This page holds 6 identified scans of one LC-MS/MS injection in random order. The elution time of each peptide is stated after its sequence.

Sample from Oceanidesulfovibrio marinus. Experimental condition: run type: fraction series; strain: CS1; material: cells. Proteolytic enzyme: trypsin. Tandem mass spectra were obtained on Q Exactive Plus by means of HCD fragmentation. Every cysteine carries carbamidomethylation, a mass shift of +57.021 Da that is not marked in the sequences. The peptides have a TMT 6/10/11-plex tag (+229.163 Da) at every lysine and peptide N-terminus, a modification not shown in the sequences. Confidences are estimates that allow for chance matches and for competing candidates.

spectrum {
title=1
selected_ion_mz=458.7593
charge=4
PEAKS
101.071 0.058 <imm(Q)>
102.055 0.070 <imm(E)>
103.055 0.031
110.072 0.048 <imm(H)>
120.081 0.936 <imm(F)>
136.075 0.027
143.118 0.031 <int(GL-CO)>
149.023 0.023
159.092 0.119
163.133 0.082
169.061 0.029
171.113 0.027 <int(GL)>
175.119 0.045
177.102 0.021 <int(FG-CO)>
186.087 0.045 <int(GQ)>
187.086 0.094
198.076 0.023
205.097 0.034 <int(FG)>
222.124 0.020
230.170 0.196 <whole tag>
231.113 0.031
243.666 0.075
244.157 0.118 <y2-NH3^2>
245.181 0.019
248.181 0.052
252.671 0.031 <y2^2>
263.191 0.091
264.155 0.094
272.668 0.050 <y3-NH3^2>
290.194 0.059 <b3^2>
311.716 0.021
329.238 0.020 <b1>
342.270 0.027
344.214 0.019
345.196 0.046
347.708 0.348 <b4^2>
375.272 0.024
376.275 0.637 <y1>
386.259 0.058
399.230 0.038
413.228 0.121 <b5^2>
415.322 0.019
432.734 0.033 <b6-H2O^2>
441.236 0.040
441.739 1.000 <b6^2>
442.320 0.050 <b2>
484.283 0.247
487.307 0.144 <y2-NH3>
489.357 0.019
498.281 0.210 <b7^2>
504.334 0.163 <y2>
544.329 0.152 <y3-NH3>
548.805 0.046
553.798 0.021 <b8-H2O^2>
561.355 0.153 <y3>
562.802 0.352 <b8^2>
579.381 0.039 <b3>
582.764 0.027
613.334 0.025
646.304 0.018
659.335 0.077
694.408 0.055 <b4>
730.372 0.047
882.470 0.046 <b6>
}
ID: VLHDMGLEFGQK 99%
RT (min): 42.0

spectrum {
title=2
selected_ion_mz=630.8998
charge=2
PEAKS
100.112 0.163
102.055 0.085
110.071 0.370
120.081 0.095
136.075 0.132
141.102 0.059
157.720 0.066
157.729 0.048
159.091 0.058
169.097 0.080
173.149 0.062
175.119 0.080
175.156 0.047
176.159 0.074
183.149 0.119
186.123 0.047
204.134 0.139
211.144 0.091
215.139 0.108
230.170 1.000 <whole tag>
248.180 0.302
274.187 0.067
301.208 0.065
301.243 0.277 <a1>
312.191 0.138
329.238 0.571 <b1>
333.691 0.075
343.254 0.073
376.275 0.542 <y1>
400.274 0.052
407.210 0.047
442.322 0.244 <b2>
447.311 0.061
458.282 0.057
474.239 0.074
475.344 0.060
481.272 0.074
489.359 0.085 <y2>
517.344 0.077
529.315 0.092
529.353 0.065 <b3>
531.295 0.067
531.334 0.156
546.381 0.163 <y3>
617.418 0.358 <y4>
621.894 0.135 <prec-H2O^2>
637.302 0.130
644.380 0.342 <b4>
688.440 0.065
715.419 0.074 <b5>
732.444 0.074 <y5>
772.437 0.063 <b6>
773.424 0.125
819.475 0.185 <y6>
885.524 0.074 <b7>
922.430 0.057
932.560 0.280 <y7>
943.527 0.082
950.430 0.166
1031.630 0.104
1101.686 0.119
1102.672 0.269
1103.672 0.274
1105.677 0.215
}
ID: VLSDAGLK 99%
RT (min): 33.9

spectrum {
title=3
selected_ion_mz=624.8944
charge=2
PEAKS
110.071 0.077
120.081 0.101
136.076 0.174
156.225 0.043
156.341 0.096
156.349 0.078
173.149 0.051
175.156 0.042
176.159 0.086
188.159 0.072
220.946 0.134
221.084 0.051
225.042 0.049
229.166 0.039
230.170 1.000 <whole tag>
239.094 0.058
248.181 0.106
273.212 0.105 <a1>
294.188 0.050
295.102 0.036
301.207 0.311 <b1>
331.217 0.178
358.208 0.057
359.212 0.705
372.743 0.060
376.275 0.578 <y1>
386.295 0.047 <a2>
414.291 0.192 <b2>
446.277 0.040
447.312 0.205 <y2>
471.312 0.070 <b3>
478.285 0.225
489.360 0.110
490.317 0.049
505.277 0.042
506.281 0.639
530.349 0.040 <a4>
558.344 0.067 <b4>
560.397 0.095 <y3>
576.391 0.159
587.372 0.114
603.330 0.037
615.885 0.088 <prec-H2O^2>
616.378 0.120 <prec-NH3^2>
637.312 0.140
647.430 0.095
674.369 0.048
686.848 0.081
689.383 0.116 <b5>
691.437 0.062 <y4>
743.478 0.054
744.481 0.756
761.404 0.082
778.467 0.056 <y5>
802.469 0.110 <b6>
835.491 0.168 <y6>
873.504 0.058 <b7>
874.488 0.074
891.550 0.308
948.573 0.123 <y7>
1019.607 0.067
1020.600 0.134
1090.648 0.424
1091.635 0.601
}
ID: ALGSMIAK 99%
Likely also present: EFPASLK [z=2] - y2 (489.36); b2 (506.28); y3 (576.39); b3 (603.33); y4 (647.43); b4 (674.37); y5 (744.48); b5 (761.40); b6 (874.49); y6 (891.55)
RT (min): 35.9

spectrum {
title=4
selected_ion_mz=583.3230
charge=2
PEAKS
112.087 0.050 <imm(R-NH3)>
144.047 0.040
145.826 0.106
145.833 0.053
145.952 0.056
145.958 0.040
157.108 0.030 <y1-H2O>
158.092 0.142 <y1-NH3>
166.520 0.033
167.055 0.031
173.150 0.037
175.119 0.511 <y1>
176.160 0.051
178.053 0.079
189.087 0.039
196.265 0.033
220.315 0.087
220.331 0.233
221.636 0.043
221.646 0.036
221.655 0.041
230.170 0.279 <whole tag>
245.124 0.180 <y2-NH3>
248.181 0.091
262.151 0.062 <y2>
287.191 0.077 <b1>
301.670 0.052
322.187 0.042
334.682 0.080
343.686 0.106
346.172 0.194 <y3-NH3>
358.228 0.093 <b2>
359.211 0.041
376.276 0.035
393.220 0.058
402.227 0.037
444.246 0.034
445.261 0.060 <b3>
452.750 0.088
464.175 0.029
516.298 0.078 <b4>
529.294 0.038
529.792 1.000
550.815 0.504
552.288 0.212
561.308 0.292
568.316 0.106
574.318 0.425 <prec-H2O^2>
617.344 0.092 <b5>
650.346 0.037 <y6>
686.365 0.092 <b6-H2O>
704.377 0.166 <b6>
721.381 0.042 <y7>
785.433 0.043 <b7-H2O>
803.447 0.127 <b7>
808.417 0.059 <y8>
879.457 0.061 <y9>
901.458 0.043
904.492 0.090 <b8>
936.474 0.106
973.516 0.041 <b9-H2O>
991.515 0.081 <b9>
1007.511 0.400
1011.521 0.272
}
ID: GASATSVTSR 99%
RT (min): 8.8

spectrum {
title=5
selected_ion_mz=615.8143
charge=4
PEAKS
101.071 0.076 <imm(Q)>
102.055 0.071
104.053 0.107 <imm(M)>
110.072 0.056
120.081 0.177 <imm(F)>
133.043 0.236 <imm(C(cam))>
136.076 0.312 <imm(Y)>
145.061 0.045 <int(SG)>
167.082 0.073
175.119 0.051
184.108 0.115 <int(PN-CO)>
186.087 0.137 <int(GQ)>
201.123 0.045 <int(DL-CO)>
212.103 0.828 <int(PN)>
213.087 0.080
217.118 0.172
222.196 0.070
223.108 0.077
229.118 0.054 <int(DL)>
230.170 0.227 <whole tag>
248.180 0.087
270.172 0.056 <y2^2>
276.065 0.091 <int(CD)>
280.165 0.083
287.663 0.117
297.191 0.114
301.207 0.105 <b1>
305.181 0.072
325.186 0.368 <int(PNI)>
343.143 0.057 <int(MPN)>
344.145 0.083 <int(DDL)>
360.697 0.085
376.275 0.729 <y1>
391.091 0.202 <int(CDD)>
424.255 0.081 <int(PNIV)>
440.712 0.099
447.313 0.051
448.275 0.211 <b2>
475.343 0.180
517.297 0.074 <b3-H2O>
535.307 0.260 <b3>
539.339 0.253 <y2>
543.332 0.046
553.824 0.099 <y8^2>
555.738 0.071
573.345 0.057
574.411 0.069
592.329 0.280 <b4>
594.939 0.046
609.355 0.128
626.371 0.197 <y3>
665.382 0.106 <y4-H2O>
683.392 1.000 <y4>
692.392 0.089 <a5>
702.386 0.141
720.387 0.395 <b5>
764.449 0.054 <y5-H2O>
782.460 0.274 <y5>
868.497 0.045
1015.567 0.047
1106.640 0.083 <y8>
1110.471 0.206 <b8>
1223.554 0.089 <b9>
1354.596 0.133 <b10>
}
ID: AFSGQCDDLMPNIVGSYK 99%
RT (min): 48.6

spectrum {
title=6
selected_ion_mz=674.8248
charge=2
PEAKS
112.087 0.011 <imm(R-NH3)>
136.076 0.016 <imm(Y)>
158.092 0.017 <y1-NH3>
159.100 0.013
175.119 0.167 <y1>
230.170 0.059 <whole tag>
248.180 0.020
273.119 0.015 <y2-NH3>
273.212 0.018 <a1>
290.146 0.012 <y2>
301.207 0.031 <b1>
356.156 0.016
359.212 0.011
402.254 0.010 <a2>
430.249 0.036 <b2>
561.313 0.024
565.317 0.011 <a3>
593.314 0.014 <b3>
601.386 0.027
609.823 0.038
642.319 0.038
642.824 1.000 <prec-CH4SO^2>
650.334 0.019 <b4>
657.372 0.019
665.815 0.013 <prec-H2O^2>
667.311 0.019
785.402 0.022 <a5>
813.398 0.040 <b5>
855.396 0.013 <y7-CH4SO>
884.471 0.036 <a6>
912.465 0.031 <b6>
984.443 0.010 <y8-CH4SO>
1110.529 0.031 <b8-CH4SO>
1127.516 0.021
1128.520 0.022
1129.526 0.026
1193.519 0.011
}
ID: AEYGYVM[Oxidation]DR 99%
RT (min): 18.1